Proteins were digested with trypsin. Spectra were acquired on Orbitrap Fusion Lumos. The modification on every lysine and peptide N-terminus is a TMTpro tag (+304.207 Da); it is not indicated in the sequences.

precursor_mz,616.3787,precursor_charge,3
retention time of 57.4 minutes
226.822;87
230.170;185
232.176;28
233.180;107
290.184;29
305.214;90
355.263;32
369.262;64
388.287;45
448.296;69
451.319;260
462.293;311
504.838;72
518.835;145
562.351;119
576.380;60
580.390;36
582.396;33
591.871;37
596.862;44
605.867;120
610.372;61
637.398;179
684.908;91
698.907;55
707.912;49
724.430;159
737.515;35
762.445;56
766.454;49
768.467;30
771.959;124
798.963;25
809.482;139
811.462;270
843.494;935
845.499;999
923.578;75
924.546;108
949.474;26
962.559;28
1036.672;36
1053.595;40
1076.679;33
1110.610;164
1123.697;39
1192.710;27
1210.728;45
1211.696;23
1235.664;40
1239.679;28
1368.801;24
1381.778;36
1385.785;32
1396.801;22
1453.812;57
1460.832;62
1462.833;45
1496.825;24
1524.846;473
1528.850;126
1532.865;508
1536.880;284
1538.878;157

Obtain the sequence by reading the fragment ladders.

The precursor has m/z 616.3787 and charge 3+, which gives a neutral mass of 1846.114 Da.

y series, C-terminal residue first, counted from water plus a proton (19.018):
y1 451.319: +432.301 = K(+304.21)
y2 637.398: +186.079 = W
y3 724.430: +87.032 = S
y4 811.462: +87.032 = S
y5 924.546: +113.084 = L/I
y6 1053.595: +129.049 = E
y7 1110.610: +57.015 = G
Going from the last y ion to the whole peptide (MH+): 736.51 = K(+304.21) with the terminal +304.21

Stepping through the b ions from the N-terminus, beginning from a proton (1.007):
b1 737.515: +736.508 = K(+304.21) with the terminal +304.21
b ion 923.578: +186.063 = possibly W, or A + D, or E + G (order not shown)
b ion 1036.672: +113.094 = L/I
b ion 1123.697: +87.025 = S
b ion 1210.728: +87.031 = S
b ion 1396.801: +186.073 = W
Subtracting water and the last b ion from MH+: 432.31 = K(+304.21)

The matched peptide reads KGEISSWK and has a calculated mass of 1846.113 Da. The mass differences alone cannot distinguish L from I.

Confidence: 99%
Assigned peaks: 305.214 (whole tag), 369.262 (b1++), 451.319 (y1), 462.293 (b3++), 518.835 (b4++), 562.351 (b5++), 596.862 (b6-H2O++), 605.867 (b6++), 610.372 (parent-H2O+++), 637.398 (y2), 698.907 (b7++), 724.430 (y3), 737.515 (b1), 811.462 (y4), 923.578 (b3), 924.546 (y5), 1036.672 (b4), 1053.595 (y6), 1110.610 (y7), 1123.697 (b5), 1192.710 (b6-H2O), 1210.728 (b6), 1396.801 (b7)